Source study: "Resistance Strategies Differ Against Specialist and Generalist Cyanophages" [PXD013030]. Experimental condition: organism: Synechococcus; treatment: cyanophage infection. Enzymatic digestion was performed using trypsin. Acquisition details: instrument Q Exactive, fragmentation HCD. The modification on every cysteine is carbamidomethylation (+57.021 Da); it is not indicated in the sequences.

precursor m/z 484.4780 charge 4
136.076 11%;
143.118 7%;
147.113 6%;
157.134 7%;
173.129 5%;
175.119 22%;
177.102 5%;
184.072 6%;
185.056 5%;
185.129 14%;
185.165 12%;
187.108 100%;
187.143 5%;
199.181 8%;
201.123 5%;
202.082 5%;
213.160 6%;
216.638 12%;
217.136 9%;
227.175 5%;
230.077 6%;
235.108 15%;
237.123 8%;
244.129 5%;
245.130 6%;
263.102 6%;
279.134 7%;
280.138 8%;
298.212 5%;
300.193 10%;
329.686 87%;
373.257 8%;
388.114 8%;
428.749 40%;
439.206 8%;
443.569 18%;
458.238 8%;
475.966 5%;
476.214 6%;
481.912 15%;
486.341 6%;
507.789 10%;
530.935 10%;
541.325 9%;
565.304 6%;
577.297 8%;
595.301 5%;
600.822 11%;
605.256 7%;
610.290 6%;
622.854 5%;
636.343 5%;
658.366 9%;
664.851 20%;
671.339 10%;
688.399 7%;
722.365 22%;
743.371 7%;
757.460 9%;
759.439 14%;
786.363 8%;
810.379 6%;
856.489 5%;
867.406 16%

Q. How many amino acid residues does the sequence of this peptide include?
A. The peptide has 17 residues.

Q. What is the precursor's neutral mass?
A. By the relation M = (m/z − 1.00728) × 4, M is 1933.883 Da.

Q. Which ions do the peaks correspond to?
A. 175.119 y1; 202.082 a2; 216.638 y3 2+; 230.077 b2; 329.686 y5 2+; 443.569 y12 3+; 481.912 y13 3+; 507.789 y8 2+; 530.935 y14 3+; 565.304 y9 2+; 600.822 y10 2+; 636.343 y11 2+; 658.366 y5; 664.851 y12 2+; 722.365 y13 2+

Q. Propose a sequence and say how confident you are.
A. {"NDDFDGAADKLDPETRR": 0.99}

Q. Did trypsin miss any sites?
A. 2 missed, following K10 and R16.